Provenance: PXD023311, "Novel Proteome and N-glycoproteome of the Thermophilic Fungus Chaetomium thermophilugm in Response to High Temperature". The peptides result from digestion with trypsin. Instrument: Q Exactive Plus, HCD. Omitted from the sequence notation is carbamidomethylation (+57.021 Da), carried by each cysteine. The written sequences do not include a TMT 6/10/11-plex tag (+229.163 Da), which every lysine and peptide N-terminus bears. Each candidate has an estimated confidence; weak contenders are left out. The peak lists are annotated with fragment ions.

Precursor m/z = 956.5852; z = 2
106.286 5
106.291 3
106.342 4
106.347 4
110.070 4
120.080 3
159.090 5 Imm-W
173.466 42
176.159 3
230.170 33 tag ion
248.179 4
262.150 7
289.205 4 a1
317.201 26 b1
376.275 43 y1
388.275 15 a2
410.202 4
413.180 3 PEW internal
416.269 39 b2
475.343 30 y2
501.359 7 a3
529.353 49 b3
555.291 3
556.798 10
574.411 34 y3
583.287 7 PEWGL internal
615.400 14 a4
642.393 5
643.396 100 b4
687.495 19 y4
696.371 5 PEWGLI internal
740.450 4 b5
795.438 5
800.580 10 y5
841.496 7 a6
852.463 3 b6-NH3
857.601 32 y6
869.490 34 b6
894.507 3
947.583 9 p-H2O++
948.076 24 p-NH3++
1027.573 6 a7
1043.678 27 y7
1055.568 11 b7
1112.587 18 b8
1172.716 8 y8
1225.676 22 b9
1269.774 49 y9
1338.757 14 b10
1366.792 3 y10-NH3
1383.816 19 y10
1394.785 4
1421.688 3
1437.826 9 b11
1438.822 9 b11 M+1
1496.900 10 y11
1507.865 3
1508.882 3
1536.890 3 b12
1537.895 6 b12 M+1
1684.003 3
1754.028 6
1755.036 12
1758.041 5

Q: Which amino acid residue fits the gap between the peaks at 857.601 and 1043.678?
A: Gap: 186.077 | Match: tryptophan (W) | Residue mass: 186.079

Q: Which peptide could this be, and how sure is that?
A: {"SVLNPEWGLIVVK": 0.99}